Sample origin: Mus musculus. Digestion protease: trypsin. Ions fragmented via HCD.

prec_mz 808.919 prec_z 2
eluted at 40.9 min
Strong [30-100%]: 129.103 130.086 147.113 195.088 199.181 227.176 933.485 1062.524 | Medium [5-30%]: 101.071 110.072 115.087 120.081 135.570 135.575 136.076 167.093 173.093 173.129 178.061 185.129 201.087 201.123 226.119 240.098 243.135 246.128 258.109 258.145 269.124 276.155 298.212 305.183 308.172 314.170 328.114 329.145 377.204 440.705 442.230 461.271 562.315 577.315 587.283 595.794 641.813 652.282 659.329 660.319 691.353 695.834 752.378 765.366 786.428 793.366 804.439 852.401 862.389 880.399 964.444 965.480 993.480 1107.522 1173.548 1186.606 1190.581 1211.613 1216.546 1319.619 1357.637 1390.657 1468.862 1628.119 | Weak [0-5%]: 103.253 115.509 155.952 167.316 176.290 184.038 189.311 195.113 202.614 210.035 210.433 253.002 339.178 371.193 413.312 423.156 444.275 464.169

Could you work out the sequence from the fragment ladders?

Precursor record: m/z 808.919 | charge 2+ | neutral mass 1615.823 Da.

The y ladder begins at 19.018 (water plus a proton) and is read from the C-terminus:
y1 147.113: +128.095 = K
y? 562.315: +415.202 = a gap, left open
y? 691.353: +129.038 = E
y? 804.439: +113.086 = L/I
y? 933.485: +129.046 = E
y? 1062.524: +129.039 = E
y? 1190.581: +128.057 = Q
y? 1319.619: +129.038 = E
y? 1390.657: +71.038 = A
From: last y ion; to: whole peptide (MH+); difference: 226.17 = maybe L/I + L/I

Here is the b series, read from the N-terminus and starting from a proton (1.007):
b2 227.176: +226.169 = maybe L/I + L/I
b3 298.212: +71.036 = A
b? 1211.613: +913.401 = a gap, left open
The last b ion falls 387.21 short of MH+ minus water, which corresponds to a gap, left open

The complement of y 562.315 lies 156.09 from b 1211.613: R
The complement of y 147.113 lies 259.11 from b 1211.613: tentatively C(+57.02) + V, or M + Q, order unknown

That gives {226.169}AEQEELER{259.11}K; these steps do not settle the rest. I and L are not distinguished.

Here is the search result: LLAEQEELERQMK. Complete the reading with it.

- LL: calculated 226.168, observed 226.169
- QM: calculated 259.099, observed 259.11
The peptide's calculated mass is 1615.824 Da.

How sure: 99%
Matched peaks: Q immonium (101.071), y1-18 (129.103), y1-17 (130.086), y1 (147.113), internal AE-28 (173.093), internal LA (185.129), a2 (199.181), internal AE (201.087), b2 (227.176), internal EQ-18 (240.098), internal EL (243.135), internal EQ (258.109), b3 (298.212), internal LAE (314.170), internal AEQ (329.145), internal LAEQ (442.230), y4 (562.315), y9-17(2+) (587.283), y9(2+) (595.794), y10(2+) (660.319), y5 (691.353), y11(2+) (695.834), y12(2+) (752.378), y6-18 (786.428), y6 (804.439), y7 (933.485), y8 (1062.524), y9-17 (1173.548), y9 (1190.581), b10 (1211.613), y10 (1319.619), y11 (1390.657)